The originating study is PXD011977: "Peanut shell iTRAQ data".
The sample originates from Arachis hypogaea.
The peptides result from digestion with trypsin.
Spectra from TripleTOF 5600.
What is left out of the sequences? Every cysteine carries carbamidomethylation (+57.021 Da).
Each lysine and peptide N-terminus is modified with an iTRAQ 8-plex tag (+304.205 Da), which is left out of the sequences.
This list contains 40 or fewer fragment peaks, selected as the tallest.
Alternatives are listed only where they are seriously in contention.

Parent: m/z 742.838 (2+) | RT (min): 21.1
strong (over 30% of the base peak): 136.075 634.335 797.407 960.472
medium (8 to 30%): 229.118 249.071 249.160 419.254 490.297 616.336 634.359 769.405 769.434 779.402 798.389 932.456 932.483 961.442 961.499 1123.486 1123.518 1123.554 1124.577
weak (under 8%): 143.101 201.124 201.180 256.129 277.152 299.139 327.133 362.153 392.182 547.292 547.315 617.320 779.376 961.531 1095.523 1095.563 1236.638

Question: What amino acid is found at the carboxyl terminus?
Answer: D, aspartate.

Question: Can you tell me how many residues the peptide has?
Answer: It contains 10 residues.

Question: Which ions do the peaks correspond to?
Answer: 249.07 = y2 +DD; 362.15 = y3 +L; 419.25 = b1 +N; 490.30 = b2 +A; 547.32 = b3 +G; 634.34 = b4 +S; 797.41 = b5 +Y; 960.47 = b6 +Y; 1123.55 = b7 +Y; 1236.64 = b8 +L; 616.34 = b4-H2O; 617.32 = b4-NH3; 779.40 = b5-H2O; 932.48 = a6; 201.12 = internal LD-CO; 229.12 = internal LD; 249.16 = internal YL-CO; 277.15 = internal YL; 299.14 = internal YY-CO; 327.13 = internal YY; 392.18 = internal YLD; 136.08 = Imm-Y

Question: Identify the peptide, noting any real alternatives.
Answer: NAGSYYYLDD, 99%

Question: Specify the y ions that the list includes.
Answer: y2 and y3.

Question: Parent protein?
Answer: ABC transporter E family member (Ahy_Scaffold1g107279, A0A444WV33), residues 597 to 606.

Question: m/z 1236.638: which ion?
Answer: For m/z 1236.638, the assignment is b8: the first 8 residues (NAGSYYYL), charge 1+.